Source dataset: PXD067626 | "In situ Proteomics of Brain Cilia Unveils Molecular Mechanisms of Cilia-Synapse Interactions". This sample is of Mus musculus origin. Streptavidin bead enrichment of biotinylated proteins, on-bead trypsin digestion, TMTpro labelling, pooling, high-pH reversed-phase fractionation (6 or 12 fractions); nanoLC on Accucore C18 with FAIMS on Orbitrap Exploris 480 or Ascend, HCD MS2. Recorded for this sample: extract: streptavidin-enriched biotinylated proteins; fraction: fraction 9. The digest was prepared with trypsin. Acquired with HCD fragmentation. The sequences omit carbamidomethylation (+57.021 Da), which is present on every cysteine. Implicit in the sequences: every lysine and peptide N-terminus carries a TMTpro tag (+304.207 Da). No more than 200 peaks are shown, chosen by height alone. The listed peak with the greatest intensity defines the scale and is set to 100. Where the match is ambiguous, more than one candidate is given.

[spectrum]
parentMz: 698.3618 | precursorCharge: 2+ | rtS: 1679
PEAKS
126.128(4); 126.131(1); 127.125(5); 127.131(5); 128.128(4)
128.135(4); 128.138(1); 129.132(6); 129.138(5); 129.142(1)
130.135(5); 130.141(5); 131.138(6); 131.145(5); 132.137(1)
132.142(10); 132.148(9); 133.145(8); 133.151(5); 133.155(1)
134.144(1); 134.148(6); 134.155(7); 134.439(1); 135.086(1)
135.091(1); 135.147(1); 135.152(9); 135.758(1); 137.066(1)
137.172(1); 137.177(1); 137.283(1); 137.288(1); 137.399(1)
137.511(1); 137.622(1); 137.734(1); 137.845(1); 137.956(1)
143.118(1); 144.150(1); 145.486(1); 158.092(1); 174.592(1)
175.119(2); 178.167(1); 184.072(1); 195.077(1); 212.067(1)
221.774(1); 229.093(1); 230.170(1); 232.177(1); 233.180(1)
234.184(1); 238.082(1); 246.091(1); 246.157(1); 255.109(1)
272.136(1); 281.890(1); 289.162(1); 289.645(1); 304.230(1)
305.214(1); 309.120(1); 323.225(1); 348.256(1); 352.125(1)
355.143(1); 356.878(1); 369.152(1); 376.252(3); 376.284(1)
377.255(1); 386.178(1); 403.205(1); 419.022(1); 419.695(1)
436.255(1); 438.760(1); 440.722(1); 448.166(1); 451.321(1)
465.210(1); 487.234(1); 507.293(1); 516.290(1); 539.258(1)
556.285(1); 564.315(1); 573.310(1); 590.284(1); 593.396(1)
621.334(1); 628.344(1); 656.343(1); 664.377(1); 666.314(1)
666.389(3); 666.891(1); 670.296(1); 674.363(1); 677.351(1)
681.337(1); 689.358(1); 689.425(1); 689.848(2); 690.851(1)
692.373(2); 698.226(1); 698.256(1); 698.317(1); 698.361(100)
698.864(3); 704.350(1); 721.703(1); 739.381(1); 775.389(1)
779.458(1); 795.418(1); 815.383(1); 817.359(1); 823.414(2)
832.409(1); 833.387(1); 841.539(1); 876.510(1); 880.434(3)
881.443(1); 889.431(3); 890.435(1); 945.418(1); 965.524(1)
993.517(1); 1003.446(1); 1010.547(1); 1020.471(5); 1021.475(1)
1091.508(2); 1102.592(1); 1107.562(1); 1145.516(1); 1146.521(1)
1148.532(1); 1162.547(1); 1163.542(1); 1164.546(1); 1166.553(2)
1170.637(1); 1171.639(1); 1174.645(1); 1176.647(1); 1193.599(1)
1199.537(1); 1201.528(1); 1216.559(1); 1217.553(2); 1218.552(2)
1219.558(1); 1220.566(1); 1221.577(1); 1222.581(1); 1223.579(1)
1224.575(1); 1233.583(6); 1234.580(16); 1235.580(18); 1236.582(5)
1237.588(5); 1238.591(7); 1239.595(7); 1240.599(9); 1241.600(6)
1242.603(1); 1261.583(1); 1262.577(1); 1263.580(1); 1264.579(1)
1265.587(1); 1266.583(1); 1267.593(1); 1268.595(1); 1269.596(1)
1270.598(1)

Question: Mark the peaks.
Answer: {"175.12": "y1", "289.16": "y2", "403.21": "y3", "516.29": "y4", "573.31": "y5", "704.35": "y6", "775.39": "y7", "832.41": "y8", "889.43": "y9", "1020.47": "y10", "376.25": "b1", "507.29": "b2", "564.32": "b3", "621.33": "b4", "692.37": "b5", "823.41": "b6", "880.43": "b7", "993.52": "b8", "1107.56": "b9", "158.09": "y1-NH3", "272.14": "y2-NH3", "386.18": "y3-NH3", "556.29": "y5-NH3", "815.38": "y8-NH3", "1003.45": "y10-NH3", "674.36": "b5-H2O", "348.26": "a1", "664.38": "a5", "795.42": "a6", "965.52": "a8", "689.36": "p-H2O++", "689.85": "p-NH3++", "698.36": "p++", "246.09": "internal MGG", "305.21": "tag ion", "126.13": "tag reporter", "126.13": "tag reporter", "127.13": "tag reporter", "127.13": "tag reporter", "128.13": "tag reporter", "128.14": "tag reporter", "128.14": "tag reporter", "129.13": "tag reporter", "129.14": "tag reporter", "129.14": "tag reporter", "130.14": "tag reporter", "130.14": "tag reporter", "131.14": "tag reporter", "131.15": "tag reporter", "132.14": "tag reporter", "132.14": "tag reporter", "132.15": "tag reporter", "133.15": "tag reporter", "133.15": "tag reporter", "133.16": "tag reporter", "134.14": "tag reporter", "134.15": "tag reporter", "134.16": "tag reporter", "135.15": "tag reporter", "135.15": "tag reporter", "377.26": "b1 iso1", "698.86": "p++ iso1", "881.44": "b7 iso1", "890.44": "y9 iso1", "1021.48": "y10 iso1"}

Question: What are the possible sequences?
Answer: AMGGAMGINNR (confidence 0.99)

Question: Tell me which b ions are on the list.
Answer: b1, b2, b3, b4, b5, b6, b7, b8 and b9.

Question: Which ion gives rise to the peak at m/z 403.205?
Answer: For m/z 403.205, the assignment is y3: the last 3 residues (NNR), charge 1+.

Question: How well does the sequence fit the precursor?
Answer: m/z calculated: 698.3614. Resulting error: +0.5 ppm.